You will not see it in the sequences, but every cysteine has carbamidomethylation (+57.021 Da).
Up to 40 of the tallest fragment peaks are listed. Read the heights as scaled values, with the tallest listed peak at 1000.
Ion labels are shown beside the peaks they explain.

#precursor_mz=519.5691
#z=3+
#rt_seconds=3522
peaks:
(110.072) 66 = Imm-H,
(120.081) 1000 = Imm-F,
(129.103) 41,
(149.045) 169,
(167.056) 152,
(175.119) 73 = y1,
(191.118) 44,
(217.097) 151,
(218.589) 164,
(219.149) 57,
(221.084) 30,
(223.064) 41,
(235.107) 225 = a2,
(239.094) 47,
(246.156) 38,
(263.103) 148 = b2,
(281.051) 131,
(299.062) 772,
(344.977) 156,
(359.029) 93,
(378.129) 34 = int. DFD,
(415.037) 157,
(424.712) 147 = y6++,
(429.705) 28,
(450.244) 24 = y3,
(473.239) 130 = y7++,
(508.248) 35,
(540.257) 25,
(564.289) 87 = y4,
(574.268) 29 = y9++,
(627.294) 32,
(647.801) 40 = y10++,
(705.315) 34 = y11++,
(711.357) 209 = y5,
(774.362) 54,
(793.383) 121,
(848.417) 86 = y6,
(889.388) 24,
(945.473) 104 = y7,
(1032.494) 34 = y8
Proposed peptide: FDFDSPHFNQFR
Confidence: 0.99
Mods: none
Molecular formula: C73H93N19O20
Error: +0.7 ppm
Share of listed intensity explained: 49%
Bond coverage: 10 of 11
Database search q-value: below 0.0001
Protein: carboxylesterase (alpha-Est2, Q961N0)
Residues: 446-457
Taxon: Drosophila melanogaster
Stretches of unproven order: Q10-F11

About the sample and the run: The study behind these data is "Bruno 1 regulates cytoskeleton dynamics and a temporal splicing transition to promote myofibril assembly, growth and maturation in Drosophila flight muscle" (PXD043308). The specimen is from Drosophila melanogaster. The study examines how the CELF family RNA-binding protein Bruno 1 (Bru1) controls myofibril assembly, growth and maturation and a developmental splicing transition in Drosophila indirect flight muscle. Whole-proteome label-free mass spectrometry compared control (w1118) and bru1 mutant (bru1M2) flight muscle at 72 h after puparium formation and in 1-day adults, with 4 biological replicates per genotype, alongside mRNA-Seq. The sample: material: flight muscle. Digestion protease: trypsin. MS/MS on Q Exactive HF, fragmentation by HCD.